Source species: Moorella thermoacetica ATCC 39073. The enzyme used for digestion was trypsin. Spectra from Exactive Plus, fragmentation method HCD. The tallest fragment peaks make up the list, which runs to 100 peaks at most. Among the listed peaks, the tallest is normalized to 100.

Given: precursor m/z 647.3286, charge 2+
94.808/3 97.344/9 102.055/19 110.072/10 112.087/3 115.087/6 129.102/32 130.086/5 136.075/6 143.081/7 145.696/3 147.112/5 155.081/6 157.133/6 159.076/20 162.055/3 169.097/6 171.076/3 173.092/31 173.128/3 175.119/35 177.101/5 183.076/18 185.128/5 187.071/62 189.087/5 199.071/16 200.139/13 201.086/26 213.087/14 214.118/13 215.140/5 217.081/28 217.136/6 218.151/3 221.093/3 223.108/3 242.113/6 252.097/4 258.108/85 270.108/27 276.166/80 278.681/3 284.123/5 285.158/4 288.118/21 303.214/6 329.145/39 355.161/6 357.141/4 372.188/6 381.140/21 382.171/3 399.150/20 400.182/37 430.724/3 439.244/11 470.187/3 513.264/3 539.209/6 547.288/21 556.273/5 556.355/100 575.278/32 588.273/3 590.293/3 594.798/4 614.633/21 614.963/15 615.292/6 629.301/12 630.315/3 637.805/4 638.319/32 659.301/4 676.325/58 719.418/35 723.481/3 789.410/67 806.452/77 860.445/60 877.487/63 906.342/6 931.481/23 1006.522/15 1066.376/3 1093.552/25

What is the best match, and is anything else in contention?
EASEASYPGVKR
P(correct): 99%

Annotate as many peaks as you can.
102.06 = a1 | 112.09 = R-NH3 immonium | 136.08 = Y immonium | 155.08 = internal-PG | 159.08 = internal-AS | 173.09 = a2 | 175.12 = y1 | 183.08 = b2-H2O | 189.09 = internal-SE-CO | 199.07 = internal-SE-H2O | 201.09 = b2 | 217.08 = internal-SE | 270.11 = b3-H2O | 288.12 = b3 | 303.21 = y2 | 399.15 = b4-H2O | 439.24 = y8++ | 470.19 = b5-H2O | 547.29 = y10++ | 556.36 = y5 | 638.32 = prec-H2O++ | 719.42 = y6 | 806.45 = y7 | 877.49 = y8 | 1006.52 = y9 | 1093.55 = y10

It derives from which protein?
MobA-like NTP transferase domain-containing protein (Moth_0074, Q2RMC6), residues 121 to 132 (not unique: other genes encoding it, 1).